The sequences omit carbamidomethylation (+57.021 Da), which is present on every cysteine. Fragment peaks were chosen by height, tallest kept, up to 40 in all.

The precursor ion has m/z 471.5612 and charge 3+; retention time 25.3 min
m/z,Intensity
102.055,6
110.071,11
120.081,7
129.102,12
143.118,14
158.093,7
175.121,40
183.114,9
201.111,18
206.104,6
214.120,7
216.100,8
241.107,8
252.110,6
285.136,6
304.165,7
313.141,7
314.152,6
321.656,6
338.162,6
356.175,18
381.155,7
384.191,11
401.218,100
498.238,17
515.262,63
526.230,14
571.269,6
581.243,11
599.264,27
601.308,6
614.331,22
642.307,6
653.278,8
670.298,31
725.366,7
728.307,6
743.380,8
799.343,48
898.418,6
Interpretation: AFHNEAQ[Deamidated]VNPER - near certain, 99%
Mods: deamidation on Q7
Elemental formula: C60H89N19O21
Calculated mass: 1411.6480 Da
Bond coverage: 8 of 11
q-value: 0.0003
Protein's organism: Homo sapiens
Annotation: 401.218 y3; 515.262 y4; 799.343 b7; 175.121 y1; 670.298 b6; 599.264 b5; 614.331 y5; 356.175 b3; 201.111 y3 2+; 498.238 y4-NH3; 110.071 imm(H); 384.191 y3-NH3; 743.380 y6; 653.278 b6-NH3; 214.120 internal VN; 381.155 internal HNE; 120.081 imm(F); 304.165 y2; 725.366 y6-H2O; 158.093 y1-NH3; 642.307 a6; 285.136 internal FH; 102.055 imm(E); 252.110 internal HN; 338.162 b3-H2O; 898.418 b8; 571.269 a5

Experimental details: Sample from Homo sapiens. Sample conditions: strain: RKO; material: cell lysate; health: colorectal cancer; treatment: vehicle (DMSO). Enzymatic digestion was performed using trypsin. Measured on Orbitrap Fusion Lumos (HCD).